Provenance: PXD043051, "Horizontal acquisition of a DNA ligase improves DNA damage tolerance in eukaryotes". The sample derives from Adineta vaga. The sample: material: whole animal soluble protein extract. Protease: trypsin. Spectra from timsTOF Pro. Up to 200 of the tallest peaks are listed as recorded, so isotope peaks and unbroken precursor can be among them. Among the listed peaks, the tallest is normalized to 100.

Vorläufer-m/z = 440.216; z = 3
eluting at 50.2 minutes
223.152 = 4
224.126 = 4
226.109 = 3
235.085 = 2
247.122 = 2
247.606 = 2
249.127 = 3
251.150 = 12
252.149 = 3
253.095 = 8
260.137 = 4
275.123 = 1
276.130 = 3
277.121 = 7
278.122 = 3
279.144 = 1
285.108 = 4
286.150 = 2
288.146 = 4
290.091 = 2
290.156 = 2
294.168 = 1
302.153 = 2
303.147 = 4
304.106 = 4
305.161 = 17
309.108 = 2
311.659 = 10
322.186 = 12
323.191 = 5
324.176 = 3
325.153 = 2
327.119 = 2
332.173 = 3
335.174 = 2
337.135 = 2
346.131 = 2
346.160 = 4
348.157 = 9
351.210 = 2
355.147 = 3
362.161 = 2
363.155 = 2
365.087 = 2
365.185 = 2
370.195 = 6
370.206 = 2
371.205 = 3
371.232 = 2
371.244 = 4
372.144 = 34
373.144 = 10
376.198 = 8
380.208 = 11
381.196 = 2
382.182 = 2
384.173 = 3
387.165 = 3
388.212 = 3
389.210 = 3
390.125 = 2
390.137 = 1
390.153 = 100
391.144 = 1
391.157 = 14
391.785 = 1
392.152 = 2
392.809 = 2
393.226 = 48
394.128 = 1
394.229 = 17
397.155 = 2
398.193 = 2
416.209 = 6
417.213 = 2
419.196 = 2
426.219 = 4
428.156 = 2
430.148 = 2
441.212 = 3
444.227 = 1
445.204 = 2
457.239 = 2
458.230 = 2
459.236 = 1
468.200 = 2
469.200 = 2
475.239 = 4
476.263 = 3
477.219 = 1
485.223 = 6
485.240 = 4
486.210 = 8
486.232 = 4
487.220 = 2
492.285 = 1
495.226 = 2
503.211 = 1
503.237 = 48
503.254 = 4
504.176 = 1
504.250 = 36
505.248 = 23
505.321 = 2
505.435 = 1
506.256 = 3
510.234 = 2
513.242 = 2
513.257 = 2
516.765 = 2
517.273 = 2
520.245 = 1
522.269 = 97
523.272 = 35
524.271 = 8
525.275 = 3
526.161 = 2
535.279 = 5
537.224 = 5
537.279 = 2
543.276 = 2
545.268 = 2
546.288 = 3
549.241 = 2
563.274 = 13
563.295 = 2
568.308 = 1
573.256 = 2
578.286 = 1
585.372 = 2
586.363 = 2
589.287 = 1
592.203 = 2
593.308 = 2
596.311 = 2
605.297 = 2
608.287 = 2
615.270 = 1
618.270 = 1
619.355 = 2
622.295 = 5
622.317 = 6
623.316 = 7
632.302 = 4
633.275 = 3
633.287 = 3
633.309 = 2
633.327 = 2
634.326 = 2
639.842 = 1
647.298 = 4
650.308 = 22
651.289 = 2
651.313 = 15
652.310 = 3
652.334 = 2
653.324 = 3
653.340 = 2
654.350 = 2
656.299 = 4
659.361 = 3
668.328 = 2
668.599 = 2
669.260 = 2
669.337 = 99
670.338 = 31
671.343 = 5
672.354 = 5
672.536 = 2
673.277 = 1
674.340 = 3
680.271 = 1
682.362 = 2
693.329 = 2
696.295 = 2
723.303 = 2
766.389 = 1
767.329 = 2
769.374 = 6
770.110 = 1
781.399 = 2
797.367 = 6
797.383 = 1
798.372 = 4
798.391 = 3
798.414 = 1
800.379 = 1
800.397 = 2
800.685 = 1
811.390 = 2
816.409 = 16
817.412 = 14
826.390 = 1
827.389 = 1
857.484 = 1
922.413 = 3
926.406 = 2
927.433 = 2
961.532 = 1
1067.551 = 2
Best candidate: DHHLFFEAFR (very high)
Neutral mass: 1317.626 Da
Marked peaks:
ion	m/z
b3	390.153
y5	669.337
y4	522.269
y3	393.226
b4	503.237
y4 isotope	523.272
b3-H2O	372.144
y5 isotope	670.338
b5	650.308
y3 isotope	394.229
y2-NH3	305.161
y6	816.409
b5 isotope	651.313
y6 isotope	817.412
b3 isotope	391.157
y2	322.186
internal HL	251.150
b3-H2O isotope	373.144
internal FEA	348.157
y3-NH3	376.198
y4 2nd isotope	524.271
b2	253.095
internal FE	277.121
b4-H2O	485.223
b6	797.367
internal HHLF	535.279
y5 2nd isotope	671.343
y2 isotope	323.191
a4	475.239
b5-H2O	632.302
b6 isotope	798.372
internal FE isotope	278.122
internal HHL	388.212
y4 3rd isotope	525.275
y6-H2O	798.391
b2-H2O	235.085
y5 2+	335.174
internal FFEA	495.226
b7	926.406
a3	362.161
b5-H2O isotope	633.309
y9-H2O 2+	593.308